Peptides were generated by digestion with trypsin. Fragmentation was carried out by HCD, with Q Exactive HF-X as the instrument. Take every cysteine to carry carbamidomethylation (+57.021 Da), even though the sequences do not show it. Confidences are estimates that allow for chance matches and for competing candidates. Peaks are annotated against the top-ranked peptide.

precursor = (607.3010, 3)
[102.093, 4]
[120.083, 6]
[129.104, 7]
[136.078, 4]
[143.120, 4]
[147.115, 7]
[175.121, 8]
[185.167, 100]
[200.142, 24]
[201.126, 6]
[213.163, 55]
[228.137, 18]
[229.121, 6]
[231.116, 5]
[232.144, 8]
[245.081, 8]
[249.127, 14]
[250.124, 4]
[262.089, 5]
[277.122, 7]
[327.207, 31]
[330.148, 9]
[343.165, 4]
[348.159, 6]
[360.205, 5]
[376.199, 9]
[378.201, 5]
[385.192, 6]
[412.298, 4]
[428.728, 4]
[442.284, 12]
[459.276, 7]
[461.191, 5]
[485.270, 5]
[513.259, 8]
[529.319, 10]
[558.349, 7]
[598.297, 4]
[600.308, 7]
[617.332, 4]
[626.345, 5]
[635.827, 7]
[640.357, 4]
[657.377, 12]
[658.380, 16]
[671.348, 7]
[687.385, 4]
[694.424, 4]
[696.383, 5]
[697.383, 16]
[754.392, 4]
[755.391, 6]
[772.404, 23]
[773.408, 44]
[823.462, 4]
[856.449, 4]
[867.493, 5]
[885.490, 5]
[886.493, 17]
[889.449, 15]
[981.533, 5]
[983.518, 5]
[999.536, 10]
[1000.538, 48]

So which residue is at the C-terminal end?
It is arginine (R).

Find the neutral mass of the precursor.
First m/z − 1.00728, then × 3: 1818.881 Da.

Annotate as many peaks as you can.
175.121 y1 +R | 376.199 y4 +GGS | 513.259 y5 +H | 626.345 y6 +L | 697.383 y7 +A | 867.493 y9 +GI | 981.533 y10 +N | 600.308 y12++ +AM[+15.9949] | 635.827 y13++ +A | 671.348 y14++ +A | 277.122 b2 +EF | 348.159 b3 +A | 330.148 b3-H2O | 461.191 b4-H2O | 249.127 a2 | 120.083 imm. F

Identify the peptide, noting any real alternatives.
EFAMAAAM[+15.9949]NGIALHGGSR
Match probability: 99%
Not ruled out: none found
Probable second peptide in the scan: VINIDQSPIGR (2+, m/z 606.35): 213.163 b2 | 232.144 y2 | 327.207 b3 | 442.284 y4 | 529.319 y5 | 657.377 y6 | 772.404 y7 | 885.490 y8 | 999.536 y9